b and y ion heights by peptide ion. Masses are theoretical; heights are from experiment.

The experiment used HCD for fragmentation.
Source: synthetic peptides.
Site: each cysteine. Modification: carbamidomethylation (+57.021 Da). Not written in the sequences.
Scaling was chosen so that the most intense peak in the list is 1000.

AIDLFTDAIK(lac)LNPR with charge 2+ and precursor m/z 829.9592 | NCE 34
175.119 ... 126 y1
185.128 ... 260 b2
272.172 ... 314 y2
300.155 ... 1000 b3
386.215 ... 237 y3
413.239 ... 112 b4
499.299 ... 196 y4
560.308 ... 23 b5
699.415 ... 299 y5
776.383 ... 17 b7
812.499 ... 189 y6
847.420 ... 21 b8
883.536 ... 257 y7
998.563 ... 242 y8
1099.611 ... 515 y9
1246.679 ... 239 y10
1359.763 ... 25 y11
1474.790 ... 26 y12

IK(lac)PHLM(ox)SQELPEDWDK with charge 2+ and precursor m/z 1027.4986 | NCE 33
147.113 ... 394 y1
262.140 ... 298 y2
314.207 ... 343 b2
448.219 ... 494 y3
548.319 ... 134 b4
563.246 ... 96 y4
789.341 ... 1000 y6
870.898 ... 117 y14²⁺
902.425 ... 158 y7
954.446 ... 88 b15²⁺
1152.572 ... 120 b9
1265.656 ... 134 b10

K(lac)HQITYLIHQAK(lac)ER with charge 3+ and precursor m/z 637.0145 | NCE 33
175.119 ... 313 y1
304.162 ... 50 y2
338.182 ... 989 b2
420.720 ... 788 y6²⁺
466.241 ... 227 b3
477.262 ... 73 y7²⁺
504.278 ... 115 y3
533.804 ... 37 y8²⁺
575.315 ... 470 y4
579.325 ... 102 b4
603.835 ... 38 b9²⁺
615.336 ... 40 y9²⁺
665.859 ... 105 y10²⁺
680.373 ... 117 b5
703.373 ... 805 y5
703.383 ... 805 b11²⁺
722.401 ... 141 y11²⁺
786.431 ... 194 y12²⁺
840.432 ... 1000 y6
843.436 ... 258 b6
854.960 ... 67 y13²⁺
953.516 ... 284 y7
956.520 ... 309 b7
1066.600 ... 128 y8
1069.604 ... 226 b8
1229.664 ... 88 y9
1330.711 ... 113 y10

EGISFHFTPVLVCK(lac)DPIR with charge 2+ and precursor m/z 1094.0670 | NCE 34
175.119 ... 283 y1
187.071 ... 65 b2
288.203 ... 20 y2
300.155 ... 33 b3
385.256 ... 1000 y3
387.187 ... 53 b4
500.283 ... 33 y4
534.256 ... 26 b5
671.315 ... 115 b6
700.399 ... 37 y5
818.383 ... 56 b7
919.431 ... 41 b8
1327.704 ... 68 b12

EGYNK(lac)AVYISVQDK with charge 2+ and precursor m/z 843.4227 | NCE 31
147.113 ... 163 y1
187.071 ... 115 b2
262.140 ... 511 y2
350.135 ... 111 b3
390.198 ... 469 y3
464.178 ... 293 b4
489.267 ... 338 y4
499.235 ... 17 b8²⁺
576.299 ... 916 y5
611.838 ... 8 y10²⁺
664.294 ... 142 b5
689.383 ... 434 y6
712.856 ... 4 b12²⁺
735.331 ... 132 b6
750.391 ... 2 y12²⁺
778.901 ... 22 y13²⁺
834.399 ... 158 b7
852.446 ... 1000 y7
951.515 ... 812 y8
997.463 ... 21 b8
1022.552 ... 916 y9
1197.579 ... 4 b10
1222.668 ... 181 y10
1336.711 ... 144 y11
1499.774 ... 16 y12

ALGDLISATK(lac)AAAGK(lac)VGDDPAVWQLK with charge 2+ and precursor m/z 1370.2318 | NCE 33
147.113 ... 164 y1
185.128 ... 106 b2
242.150 ... 153 b3
357.177 ... 359 b4
388.255 ... 167 y3
470.261 ... 356 b5
574.335 ... 625 y4
583.345 ... 114 b6
673.403 ... 122 y5
841.493 ... 1000 y7
956.520 ... 189 y8
1128.568 ... 312 y10
1227.637 ... 259 y11
1484.774 ... 333 y13
1555.812 ... 157 y14
1626.849 ... 151 y15
1697.886 ... 131 y16

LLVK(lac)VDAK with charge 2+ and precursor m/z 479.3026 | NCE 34
147.113 ... 154 y1
218.150 ... 370 y2
227.175 ... 389 b2
316.684 ... 17 y5²⁺
333.177 ... 284 y3
366.219 ... 61 y6²⁺
422.761 ... 37 y7²⁺
432.245 ... 346 y4
632.361 ... 500 y5
731.430 ... 1000 y6
844.514 ... 251 y7

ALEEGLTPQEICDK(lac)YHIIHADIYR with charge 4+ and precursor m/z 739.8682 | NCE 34
175.119 ... 925 y1
185.128 ... 948 b2
314.171 ... 217 b3
338.182 ... 152 y2
451.266 ... 625 y3
566.293 ... 159 y4
637.330 ... 423 y5
650.844 ... 199 y10²⁺
714.367 ... 149 b7
750.902 ... 193 y11²⁺
774.389 ... 932 y6
808.415 ... 253 y12²⁺
887.473 ... 1000 y7
1000.557 ... 486 y8
1092.038 ... 281 b18²⁺
1137.616 ... 414 y9
1300.680 ... 314 y10

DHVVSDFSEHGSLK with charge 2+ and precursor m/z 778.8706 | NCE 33
147.113 ... 41 y1
253.093 ... 1000 b2
260.197 ... 18 y2
347.229 ... 21 y3
352.162 ... 521 b3
404.250 ... 56 y4
451.230 ... 74 b4
538.262 ... 15 b5
541.309 ... 120 y5
653.289 ... 20 b6
670.352 ... 21 y6
721.357 ... 29 y13²⁺
757.384 ... 96 y7
904.452 ... 90 y8
1019.479 ... 55 y9
1106.511 ... 224 y10
1205.580 ... 323 y11
1304.648 ... 146 y12

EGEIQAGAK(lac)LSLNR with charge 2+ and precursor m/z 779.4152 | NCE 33
175.119 ... 133 y1
187.071 ... 155 b2
289.162 ... 88 y2
316.114 ... 518 b3
402.246 ... 85 y3
429.198 ... 53 b4
489.278 ... 277 y4
557.257 ... 20 b5
565.320 ... 16 y10²⁺
602.362 ... 231 y5
628.294 ... 33 b6
802.478 ... 251 y6
930.537 ... 943 y8
956.468 ... 20 b9
1001.574 ... 1000 y9
1129.632 ... 665 y10
1242.716 ... 82 y11